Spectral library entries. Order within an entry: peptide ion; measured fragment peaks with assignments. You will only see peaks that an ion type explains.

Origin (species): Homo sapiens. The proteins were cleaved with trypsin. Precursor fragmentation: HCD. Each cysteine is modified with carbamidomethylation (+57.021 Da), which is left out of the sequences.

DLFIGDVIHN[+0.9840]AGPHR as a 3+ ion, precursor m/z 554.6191
110.072 9 Imm-H
120.081 53 Imm-F
175.120 11 y1+
201.124 100 a2+
229.119 44 b2+
233.166 25 internal LF-CO
261.160 9 internal LF
272.125 13 internal GDV
286.141 9 internal IGD
376.188 17 b3+
385.210 9 internal IGDV
395.193 25 y7++
433.209 4 internal FIGD
451.735 8 y8++
466.254 11 y4+
501.268 9 y9++
537.291 35 y5+
558.782 5 y10++
587.294 65 y11++
643.836 38 y12++
652.321 48 y6+
717.371 34 y13++
789.378 47 y7+
902.463 13 y8+
1173.580 7 y11+
Certainty: 99%

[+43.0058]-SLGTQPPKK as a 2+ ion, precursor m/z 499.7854
101.071 15 Imm-Q
103.051 10 a1+
129.102 35 y1-H2O+
130.086 32 y1-NH3+
131.045 13 b1+
147.113 36 y1+
226.119 26 b2-H2O+
226.155 9 internal PK
244.129 11 b2+
301.151 12 b3+
323.208 22 internal PPK
434.766 12 y8++
469.315 91 y4+
580.342 9 y5-NH3+
698.415 12 y6+
737.426 11 y7-H2O+
755.440 100 y7+
Certainty: 99%